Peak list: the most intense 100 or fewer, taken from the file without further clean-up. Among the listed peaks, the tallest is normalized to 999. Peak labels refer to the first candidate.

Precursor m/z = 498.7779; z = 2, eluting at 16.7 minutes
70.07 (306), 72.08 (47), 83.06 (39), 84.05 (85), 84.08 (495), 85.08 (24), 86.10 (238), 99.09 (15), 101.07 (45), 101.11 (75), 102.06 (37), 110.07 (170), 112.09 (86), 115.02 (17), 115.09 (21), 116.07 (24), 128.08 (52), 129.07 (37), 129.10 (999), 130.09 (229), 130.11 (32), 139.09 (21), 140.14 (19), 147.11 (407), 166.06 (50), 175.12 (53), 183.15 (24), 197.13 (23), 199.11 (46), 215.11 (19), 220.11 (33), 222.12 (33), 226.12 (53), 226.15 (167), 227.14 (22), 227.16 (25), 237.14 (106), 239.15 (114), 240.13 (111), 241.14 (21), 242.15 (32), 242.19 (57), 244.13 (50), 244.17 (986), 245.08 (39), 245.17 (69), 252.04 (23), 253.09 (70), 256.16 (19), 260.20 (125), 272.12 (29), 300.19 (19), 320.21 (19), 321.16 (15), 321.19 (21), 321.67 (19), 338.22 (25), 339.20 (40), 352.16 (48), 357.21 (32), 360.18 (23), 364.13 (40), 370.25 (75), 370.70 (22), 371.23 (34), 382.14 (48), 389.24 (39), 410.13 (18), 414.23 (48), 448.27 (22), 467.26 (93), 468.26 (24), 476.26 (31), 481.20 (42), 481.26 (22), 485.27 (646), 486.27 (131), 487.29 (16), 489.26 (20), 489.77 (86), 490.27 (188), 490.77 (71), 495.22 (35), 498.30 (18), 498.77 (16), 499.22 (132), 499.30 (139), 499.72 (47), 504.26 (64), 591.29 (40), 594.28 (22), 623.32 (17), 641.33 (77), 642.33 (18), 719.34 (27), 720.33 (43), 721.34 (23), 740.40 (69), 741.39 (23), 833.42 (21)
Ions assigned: 72.08 = imm. V; 84.05 = imm. E-18; 84.08 = imm. K-17; 85.08 = imm. K-17+i; 86.10 = imm. L/I; 101.07 = a1; 101.11 = imm. K; 102.06 = imm. E; 110.07 = imm. H; 129.10 = y1-18; 130.09 = y1-17; 130.11 = y1-18+i; 147.11 = y1; 239.15 = b2-18; 240.13 = b2-17; 241.14 = b2-17+i; 242.19 = y2-18; 260.20 = y2; 321.16 = y5^2; 338.22 = b3-18; 339.20 = b3-17; 352.16 = int VHD; 360.18 = b6-18^2; 364.13 = int HDE-18; 370.70 = y6^2; 371.23 = y3-18; 382.14 = int HDE; 389.24 = y3; 476.26 = b4-17; 481.20 = int VHDE; 489.77 = p-18^2; 490.27 = p-17^2; 490.77 = p-17^2+i; 495.22 = int HDEL; 498.77 = p^2; 504.26 = y4; 591.29 = b5-17; 623.32 = y5-18; 641.33 = y5; 642.33 = y5+i; 719.34 = b6-18; 720.33 = b6-17; 721.34 = b6-17+i; 740.40 = y6; 741.39 = y6+i; 833.42 = b7-17
Match: QKVHDELK
Confidence in the match: confident, 99%
PTMs: none
Molecular formula: C43H73N13O14
Theoretical neutral mass: 995.5400 Da
Precursor mass error: +1.3 ppm
Intensity explained: 52%
Cleavages seen: 6 of 7
Protein: ATP-dependent Clp protease ATP-binding subunit ClpC1 (clpC1, A0R574)
Position in protein: 695-702
Taxon: Mycolicibacterium smegmatis
Precursor neutral mass: 995.541 Da
Residues whose order the peaks leave open: Q1-K2

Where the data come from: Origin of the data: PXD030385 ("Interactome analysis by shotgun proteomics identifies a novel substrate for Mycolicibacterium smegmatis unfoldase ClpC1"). Organism of origin: Mycolicibacterium smegmatis MC2 155. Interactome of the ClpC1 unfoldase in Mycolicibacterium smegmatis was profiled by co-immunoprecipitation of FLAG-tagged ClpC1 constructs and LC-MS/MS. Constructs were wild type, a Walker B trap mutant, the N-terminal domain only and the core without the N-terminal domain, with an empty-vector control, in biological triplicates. The sample: strain: MC2155; treatment: anti-FLAG co-immunoprecipitation. Enzyme used for proteolysis: trypsin. Instrument | Q Exactive.